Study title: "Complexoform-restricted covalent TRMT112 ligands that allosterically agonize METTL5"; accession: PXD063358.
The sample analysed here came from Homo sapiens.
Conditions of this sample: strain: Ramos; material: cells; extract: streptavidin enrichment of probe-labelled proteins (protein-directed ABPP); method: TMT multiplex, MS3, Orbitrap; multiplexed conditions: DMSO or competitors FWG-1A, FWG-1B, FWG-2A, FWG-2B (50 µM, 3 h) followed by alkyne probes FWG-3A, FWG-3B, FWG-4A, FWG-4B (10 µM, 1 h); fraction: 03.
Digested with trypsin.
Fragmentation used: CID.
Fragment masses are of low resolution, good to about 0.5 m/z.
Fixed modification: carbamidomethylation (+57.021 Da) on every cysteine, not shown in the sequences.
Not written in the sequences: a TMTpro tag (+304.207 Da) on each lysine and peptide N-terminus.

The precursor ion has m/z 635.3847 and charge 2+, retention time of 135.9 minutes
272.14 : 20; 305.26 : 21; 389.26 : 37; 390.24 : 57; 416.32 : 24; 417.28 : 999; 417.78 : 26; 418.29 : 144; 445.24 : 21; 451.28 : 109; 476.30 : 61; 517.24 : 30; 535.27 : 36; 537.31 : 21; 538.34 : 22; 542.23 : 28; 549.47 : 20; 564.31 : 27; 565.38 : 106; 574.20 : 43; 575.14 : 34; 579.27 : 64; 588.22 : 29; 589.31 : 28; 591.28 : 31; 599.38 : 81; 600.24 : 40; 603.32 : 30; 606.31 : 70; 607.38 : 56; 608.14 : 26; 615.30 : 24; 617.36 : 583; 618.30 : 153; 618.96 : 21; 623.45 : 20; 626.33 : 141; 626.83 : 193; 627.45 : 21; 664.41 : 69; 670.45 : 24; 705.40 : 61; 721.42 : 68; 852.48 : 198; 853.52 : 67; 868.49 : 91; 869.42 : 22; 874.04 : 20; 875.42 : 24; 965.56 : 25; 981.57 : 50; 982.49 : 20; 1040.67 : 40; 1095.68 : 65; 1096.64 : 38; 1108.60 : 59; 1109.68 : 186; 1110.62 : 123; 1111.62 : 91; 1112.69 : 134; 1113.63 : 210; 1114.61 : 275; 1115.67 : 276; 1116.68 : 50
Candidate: LFVGFLNR
Assignment confidence: 99%
Formula: C55[13C]7H97N13[15N]2O13 | Error: -1.4 ppm | Intensity explained: 23% | Cleavages seen: 7 of 7 | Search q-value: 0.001 | Residues the ladder does not order: none
Peak annotations:
272.14 y2-NH3+
390.24 a1+
418.29 b1+
537.31 a2+
565.38 b2+
606.31 y5+
626.33 p-H2O++
664.41 b3+
705.40 y6+
721.42 b4+
852.48 y7+
853.52 y7+ M+1
868.49 b5+
869.42 b5+ M+1
981.57 b6+
982.49 b6+ M+1
1095.68 b7+
1096.64 b7+ M+1